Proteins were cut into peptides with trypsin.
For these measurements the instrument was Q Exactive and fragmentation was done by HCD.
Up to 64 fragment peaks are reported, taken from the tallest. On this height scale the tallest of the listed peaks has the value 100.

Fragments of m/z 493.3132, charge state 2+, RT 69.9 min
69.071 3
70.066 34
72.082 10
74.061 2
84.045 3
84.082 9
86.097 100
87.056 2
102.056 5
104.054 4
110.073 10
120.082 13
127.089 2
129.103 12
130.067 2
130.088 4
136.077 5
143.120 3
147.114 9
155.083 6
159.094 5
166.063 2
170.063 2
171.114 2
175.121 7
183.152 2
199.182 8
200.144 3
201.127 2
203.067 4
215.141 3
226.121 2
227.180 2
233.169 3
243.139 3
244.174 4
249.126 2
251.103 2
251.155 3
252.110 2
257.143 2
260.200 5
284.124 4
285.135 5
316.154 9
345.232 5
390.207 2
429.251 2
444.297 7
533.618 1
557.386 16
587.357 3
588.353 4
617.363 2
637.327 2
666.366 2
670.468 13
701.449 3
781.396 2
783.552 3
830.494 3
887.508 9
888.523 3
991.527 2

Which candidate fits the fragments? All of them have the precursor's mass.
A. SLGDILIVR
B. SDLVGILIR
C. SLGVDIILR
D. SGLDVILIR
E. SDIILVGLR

E: SDIILVGLR. The number of matched b and y ions is 2 for A, 5 for B, 2 for C, 1 for D and 7 for E.

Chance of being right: 99%
Peak assignments: immonium V (72.082), immonium L/I (86.097), int GL-CO (143.120), int GL (171.114), y1 (175.121), int II-CO (199.182), b2 (203.067), int II (227.180), b3 (316.154), y3 (345.232), y4 (444.297), y5 (557.386), y6 (670.468), y7 (783.552)